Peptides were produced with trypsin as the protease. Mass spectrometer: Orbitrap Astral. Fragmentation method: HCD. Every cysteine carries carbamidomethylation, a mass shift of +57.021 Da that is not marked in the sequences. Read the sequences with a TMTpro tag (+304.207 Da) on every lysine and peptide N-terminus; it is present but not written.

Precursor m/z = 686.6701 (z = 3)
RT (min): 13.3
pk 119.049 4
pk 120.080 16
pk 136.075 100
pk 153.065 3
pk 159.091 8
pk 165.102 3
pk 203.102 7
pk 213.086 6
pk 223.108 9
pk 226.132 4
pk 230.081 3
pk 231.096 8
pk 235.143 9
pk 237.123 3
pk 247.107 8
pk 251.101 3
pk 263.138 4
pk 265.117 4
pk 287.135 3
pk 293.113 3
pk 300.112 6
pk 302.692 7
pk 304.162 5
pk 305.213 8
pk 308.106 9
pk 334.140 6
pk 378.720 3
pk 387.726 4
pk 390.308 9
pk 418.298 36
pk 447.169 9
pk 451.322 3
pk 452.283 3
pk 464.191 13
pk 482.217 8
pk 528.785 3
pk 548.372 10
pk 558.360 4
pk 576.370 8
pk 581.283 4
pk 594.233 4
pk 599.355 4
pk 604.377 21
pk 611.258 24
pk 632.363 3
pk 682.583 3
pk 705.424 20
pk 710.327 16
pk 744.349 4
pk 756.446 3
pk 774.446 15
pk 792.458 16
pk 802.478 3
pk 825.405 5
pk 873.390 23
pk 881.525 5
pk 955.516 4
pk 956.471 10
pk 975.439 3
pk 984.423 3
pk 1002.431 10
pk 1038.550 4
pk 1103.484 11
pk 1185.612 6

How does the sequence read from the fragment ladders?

Precursor (3+) at m/z 686.6701: neutral mass 2056.988 Da.

y series, C-terminal residue first, counted from water plus a proton (19.018):
y2 304.162: +285.144 = tentatively E + R, or V + W, order unknown
y3 464.191: +160.029 = C(+57.02)
y4 611.258: +147.067 = F
y5 710.327: +99.069 = V
y6 873.390: +163.063 = Y
y7 1002.431: +129.041 = E
y8 1103.484: +101.053 = T
The gap from the last y ion to the whole peptide (MH+) is 954.51, which corresponds to unidentified residues

The b series goes from the N-terminus, and its starting value is a proton (1.007):
b1 418.298: +417.291 = L/I with the terminal +304.21
b2 604.377: +186.079 = W
b3 705.424: +101.047 = T
b4 792.458: +87.034 = S
b5 955.516: +163.058 = Y
b7 1185.612: +230.096 = tentatively E + T, or M + V, order unknown

The steps fix LWTSYTEYVFC<gap 285.144>, where a mass stands for residues that they leave open. Any L could be I.

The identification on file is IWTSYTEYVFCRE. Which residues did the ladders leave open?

- RE: calculated 285.144, observed 285.144
The whole peptide comes to 2056.989 Da, against 2056.988 measured.

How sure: 99%
Peak labels: 120.080 = F immonium, 136.075 = Y immonium, 159.091 = W immonium, 203.102 = TE-CO internal, 213.086 = TE-H2O internal, 223.108 = SY-CO internal, 231.096 = TE internal, 235.143 = YV-CO internal, 237.123 = YT-CO internal, 247.107 = YT-H2O internal, 251.101 = SY internal, 263.138 = YV internal, 265.117 = YT internal, 287.135 = y2-NH3, 293.113 = EY internal, 304.162 = y2, 305.213 = intact tag, 308.106 = FC internal, 418.298 = b1, 447.169 = y3-NH3, 464.191 = y3, 594.233 = y4-NH3, 604.377 = b2, 611.258 = y4, 705.424 = b3, 710.327 = y5, 774.446 = b4-H2O, 792.458 = b4, 873.390 = y6, 955.516 = b5, 984.423 = y7-H2O, 1002.431 = y7, 1038.550 = b6-H2O, 1103.484 = y8, 1185.612 = b7